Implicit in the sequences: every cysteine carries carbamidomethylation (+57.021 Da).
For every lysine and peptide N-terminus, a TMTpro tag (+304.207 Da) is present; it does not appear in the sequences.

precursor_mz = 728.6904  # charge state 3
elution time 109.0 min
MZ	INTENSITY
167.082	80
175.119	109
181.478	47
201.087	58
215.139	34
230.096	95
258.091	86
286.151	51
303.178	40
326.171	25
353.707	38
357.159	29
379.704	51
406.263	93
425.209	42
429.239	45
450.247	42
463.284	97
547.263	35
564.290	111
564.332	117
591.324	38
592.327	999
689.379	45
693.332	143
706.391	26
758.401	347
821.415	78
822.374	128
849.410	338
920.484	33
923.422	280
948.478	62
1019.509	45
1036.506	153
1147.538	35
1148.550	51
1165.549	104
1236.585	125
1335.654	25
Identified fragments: y(1) 175.119 | int AE 201.087 | int LT 215.139 | int PC-CO 230.096 | int PC 258.091 | y(2)-NH3 286.151 | y(2) 303.178 | int PCV 357.159 | b(1) 406.263 | y(3) 450.247 | b(2) 463.284 | y(4)-NH3 547.263 | y(4) 564.290 | a(3) 564.332 | b(3) 592.327 | b(4) 689.379 | y(5) 693.332 | a(5) 821.415 | y(6) 822.374 | b(5) 849.410 | a(6) 920.484 | y(7) 923.422 | b(6) 948.478 | b(7) 1019.509 | y(8) 1036.506 | y(9)-H2O 1147.538 | b(8) 1148.550 | y(9) 1165.549 | y(10) 1236.585 | y(11) 1335.654
Match: TGEPCVAELTEENFQR (near certain)
PTMs: only the fixed ones | Backbone bonds with an ion: 15 of 15 | Precursor neutral mass: 2183.049 Da | Stretches of unproven order: none

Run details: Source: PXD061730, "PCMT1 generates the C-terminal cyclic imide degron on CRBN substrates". Organisms in this study: Homo sapiens and Mus musculus. The study tests whether the enzyme PCMT1 forms the C-terminal cyclic imide degron recognised by cereblon (CRBN), and how PCMT1 and CRBN regulate substrates such as GLUL and PPA1. The deposited runs are high-pH fractions of one TMT-multiplexed proteome of hippocampus from wild-type and Crbn knockout mice, with 4 mice per genotype. The proteins underwent trypsin digestion. Spectra were recorded on Orbitrap Eclipse using HCD fragmentation.